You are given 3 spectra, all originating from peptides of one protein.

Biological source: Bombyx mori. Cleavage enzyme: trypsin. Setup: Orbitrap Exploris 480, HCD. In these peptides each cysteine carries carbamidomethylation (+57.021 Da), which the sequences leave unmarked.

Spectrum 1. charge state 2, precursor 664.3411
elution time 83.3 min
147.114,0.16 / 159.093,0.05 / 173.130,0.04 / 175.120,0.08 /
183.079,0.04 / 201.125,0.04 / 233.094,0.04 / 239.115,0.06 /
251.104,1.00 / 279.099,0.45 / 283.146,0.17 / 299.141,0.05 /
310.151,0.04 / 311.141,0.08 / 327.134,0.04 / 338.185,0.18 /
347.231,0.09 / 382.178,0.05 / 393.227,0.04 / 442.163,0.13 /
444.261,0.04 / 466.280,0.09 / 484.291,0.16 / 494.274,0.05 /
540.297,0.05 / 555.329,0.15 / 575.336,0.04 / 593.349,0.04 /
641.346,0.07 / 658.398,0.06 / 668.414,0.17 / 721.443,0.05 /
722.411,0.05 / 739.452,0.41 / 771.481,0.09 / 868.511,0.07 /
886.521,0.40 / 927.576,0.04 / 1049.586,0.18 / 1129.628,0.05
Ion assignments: a2 251.104; b2 279.099; y7 739.452; y8 886.521; int. HTV 338.185; y9 1049.586; y6 668.414; int. YF-CO 283.146; y1 147.114; y4 484.291; y5 555.329; b3 442.163; y4-H2O 466.280; y3 347.231; int. YF 311.141; y8-H2O 868.511; int. HT 239.115; y7-H2O 721.443; int. YY-CO 299.141; int. YFA 382.178; int. YY 327.134; int. TV-CO 173.130; int. TV 201.125; int. AHT 310.151; int. ALAH 393.227
Ranked matches:
1. DYYFALAHTVK 99%

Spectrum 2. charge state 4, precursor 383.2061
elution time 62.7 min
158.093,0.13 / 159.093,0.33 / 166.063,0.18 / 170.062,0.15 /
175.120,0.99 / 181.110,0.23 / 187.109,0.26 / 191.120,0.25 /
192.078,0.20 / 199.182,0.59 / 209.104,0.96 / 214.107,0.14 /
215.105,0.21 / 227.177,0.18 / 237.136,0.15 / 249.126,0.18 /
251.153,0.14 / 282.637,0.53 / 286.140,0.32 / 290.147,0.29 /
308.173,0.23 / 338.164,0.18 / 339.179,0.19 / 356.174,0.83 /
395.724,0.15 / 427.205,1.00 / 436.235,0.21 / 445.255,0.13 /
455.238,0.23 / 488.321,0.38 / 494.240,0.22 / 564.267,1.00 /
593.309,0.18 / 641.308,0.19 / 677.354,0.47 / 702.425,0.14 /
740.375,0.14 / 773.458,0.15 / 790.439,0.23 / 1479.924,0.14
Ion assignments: y4 564.267; y3 427.205; y1 175.120; int. AH 209.104; b3 356.174; int. LL-CO 199.182; y4++ 282.637; y5 677.354; int. VAD 286.140; y2 290.147; int. DV-CO 187.109; a2 191.120; b4 455.238; int. AH-CO 181.110; y6 790.439; int. AHV 308.173; int. DV 215.105; y5++ 339.179; b6 641.308; int. LL 227.177; b3-H2O 338.164; y6++ 395.724; int. HV 237.136; int. LH 251.153; b7 740.375; y3++ 214.107; y7++ 445.255; y1-NH3 158.093
Ranked matches:
1. FAHVADVLLHHDR 99%

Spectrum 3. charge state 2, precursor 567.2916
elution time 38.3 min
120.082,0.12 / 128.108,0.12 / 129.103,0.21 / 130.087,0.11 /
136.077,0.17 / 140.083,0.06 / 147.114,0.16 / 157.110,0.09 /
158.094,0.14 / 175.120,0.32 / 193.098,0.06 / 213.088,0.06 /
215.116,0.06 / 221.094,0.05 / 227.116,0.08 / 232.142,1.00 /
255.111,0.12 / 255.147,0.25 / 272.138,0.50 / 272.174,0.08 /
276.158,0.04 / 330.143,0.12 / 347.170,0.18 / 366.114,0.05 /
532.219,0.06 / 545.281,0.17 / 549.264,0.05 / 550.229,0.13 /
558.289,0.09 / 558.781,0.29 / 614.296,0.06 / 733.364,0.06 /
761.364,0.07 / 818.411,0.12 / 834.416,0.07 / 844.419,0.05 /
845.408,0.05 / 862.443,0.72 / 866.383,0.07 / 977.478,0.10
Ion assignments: y8 862.443; b2 272.138; y1 175.120; prec-NH3++ 558.781; y2-NH3 255.147; y1-NH3 158.094; b2-NH3 255.111; immonium F 120.082; y9 977.478; y1-H2O 157.110; prec-H2O++ 558.289; y2 272.174; b7 761.364; b6 614.296; int. DP 213.088; a7 733.364
Ranked matches:
1. RDPSASFTPR 99%

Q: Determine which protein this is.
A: Alpha-1,4 glucan phosphorylase (100144545, B2CMB5).

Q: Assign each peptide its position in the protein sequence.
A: DYYFALAHTVK (50-60), RDPSASFTPR (592-601), FAHVADVLLHHDR (758-770).

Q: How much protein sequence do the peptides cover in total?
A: They account for 34 of the protein's 841 residues (4%).